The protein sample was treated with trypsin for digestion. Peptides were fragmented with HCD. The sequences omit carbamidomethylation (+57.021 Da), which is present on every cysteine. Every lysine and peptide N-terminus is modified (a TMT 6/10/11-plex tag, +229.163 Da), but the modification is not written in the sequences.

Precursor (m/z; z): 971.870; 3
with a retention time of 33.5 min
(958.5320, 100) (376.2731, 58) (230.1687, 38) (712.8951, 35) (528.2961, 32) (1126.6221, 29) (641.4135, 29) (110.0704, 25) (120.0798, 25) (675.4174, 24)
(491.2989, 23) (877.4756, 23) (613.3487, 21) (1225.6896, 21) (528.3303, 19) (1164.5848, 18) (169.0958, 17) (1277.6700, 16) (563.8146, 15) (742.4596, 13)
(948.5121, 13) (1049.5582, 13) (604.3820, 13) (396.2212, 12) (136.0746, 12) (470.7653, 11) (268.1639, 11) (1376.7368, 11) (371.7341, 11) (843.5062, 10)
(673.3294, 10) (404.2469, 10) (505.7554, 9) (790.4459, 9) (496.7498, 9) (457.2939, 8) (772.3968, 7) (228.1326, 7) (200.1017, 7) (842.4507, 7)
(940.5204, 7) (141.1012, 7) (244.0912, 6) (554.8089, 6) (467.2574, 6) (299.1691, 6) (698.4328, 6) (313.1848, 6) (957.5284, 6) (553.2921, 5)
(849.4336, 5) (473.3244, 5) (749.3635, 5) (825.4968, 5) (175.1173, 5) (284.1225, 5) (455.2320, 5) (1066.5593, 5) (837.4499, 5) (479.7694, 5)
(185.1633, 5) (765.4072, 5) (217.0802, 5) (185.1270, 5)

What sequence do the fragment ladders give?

The precursor ion at m/z 971.870 carries charge 3+, so its neutral mass is 2912.588 Da.

y ladder (C-terminus first), start = water + proton (19.018):
y1 376.2731: +357.2553 = K(+229.16)
y2 491.2989: +115.0258 = D
y3 604.3820: +113.0831 = L/I
y4 675.4174: +71.0354 = A
y5 790.4459: +115.0285 = D
y6 877.4756: +87.0297 = S
y7 948.5121: +71.0365 = A
y8 1049.5582: +101.0461 = T
y9 1164.5848: +115.0266 = D
y10 1277.6700: +113.0852 = L/I
y11 1376.7368: +99.0668 = V
Step from the final y ion to the whole peptide (MH+): 1536.86 = a gap of unknown composition

b ladder, read from the N-terminal end, beginning with a proton (1.007):
b ion 457.2939: +456.2866 = perhaps A + R, or L/I + N, or Q + V, after taking off the terminal +229.16 (order unknown)
b ion 528.3303: +71.0364 = A
b ion 641.4135: +113.0832 = L/I
b ion 742.4596: +101.0461 = T
b ion 843.5062: +101.0466 = T
b ion 958.5320: +115.0258 = D
b ion 1126.6221: +168.0901 = perhaps A + P (order unknown)
b ion 1225.6896: +99.0675 = V

The complement of y 1376.7368 lies 312.18 from b 1225.6896: a gap of unknown composition

Sequence with mass gaps: <gap 456.2866>ALTTD<gap 168.0901>V<gap 312.18>VLDTASDALDK. Mass does not tell L from I, so L stands for either.

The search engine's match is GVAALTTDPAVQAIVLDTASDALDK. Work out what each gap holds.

- [TMT6plex]-GVA: calculated 456.290, observed 456.2866
- PA: calculated 168.090, observed 168.0901
- QAI: calculated 312.180, observed 312.18
Whole peptide: calculated 2912.611 Da, measured 2912.588.

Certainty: secure, 99%
Labelled peaks:
b8	958.5320
y1	376.2731
whole tag	230.1687
b10	1126.6221
b5	641.4135
y4	675.4174
y2	491.2989
y6	877.4756
b11	1225.6896
b4	528.3303
y9	1164.5848
internal PA	169.0958
y10	1277.6700
b6	742.4596
y7	948.5121
y8	1049.5582
y3	604.3820
internal PAVQ	396.2212
internal PAV	268.1639
y11	1376.7368
b7	843.5062
y5	790.4459
b3	457.2939
internal VQ	228.1326
internal QA	200.1017
b8-H2O	940.5204
internal PA-CO	141.1012
internal PAVQA	467.2574
internal AVQ	299.1691
internal QAI	313.1848
b7-H2O	825.4968
internal DPA	284.1225
internal TD	217.0802
internal AL	185.1270